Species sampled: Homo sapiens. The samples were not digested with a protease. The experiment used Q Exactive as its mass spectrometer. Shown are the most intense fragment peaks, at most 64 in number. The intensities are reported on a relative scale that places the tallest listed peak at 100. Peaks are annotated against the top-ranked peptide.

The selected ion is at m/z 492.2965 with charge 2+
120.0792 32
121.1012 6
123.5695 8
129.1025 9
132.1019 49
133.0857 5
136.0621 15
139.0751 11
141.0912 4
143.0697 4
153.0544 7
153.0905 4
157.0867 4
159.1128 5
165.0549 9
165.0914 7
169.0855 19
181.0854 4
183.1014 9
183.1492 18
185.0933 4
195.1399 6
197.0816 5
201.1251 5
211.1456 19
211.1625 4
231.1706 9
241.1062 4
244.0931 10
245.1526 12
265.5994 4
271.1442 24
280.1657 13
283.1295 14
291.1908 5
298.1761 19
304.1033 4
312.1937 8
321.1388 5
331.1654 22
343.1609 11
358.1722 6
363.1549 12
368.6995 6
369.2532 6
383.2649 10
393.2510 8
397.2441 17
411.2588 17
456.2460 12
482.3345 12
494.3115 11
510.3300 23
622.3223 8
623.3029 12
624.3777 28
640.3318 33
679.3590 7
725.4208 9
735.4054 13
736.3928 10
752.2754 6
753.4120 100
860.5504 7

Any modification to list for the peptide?
Nope.

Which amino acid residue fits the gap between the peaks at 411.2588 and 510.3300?
The difference is 99.0712, which corresponds to valine (V), residue mass 99.0684.

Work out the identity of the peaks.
[(132.1019, "y_1"), (183.1492, "a_2"), (185.0933, "PS internal"), (201.1251, "SI internal"), (211.1456, "b_2"), (231.1706, "y_2"), (244.0931, "NE internal"), (280.1657, "b_3-H2O"), (298.1761, "b_3"), (343.1609, "VNE internal"), (383.2649, "a_4"), (393.2510, "b_4-H2O"), (397.2441, "PSIV internal"), (411.2588, "b_4"), (456.2460, "y_4-H2O"), (482.3345, "a_5"), (510.3300, "b_5"), (624.3777, "b_6"), (640.3318, "PSIVNE internal"), (725.4208, "a_7"), (735.4054, "b_7-H2O"), (736.3928, "b_7-NH3"), (753.4120, "b_7")]

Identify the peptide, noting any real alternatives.
LPSIVNEVL (confidence 98%)

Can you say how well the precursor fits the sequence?
Computed m/z 492.2922, giving +8.7 ppm error.

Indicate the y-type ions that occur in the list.
y1 and y2.

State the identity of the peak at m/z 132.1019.
The signal at m/z 132.1019 is annotated y_1: the last residue (L), charge 1+.

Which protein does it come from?
Prohibitin-2 (PHB2, Q99623), residues 133 to 141.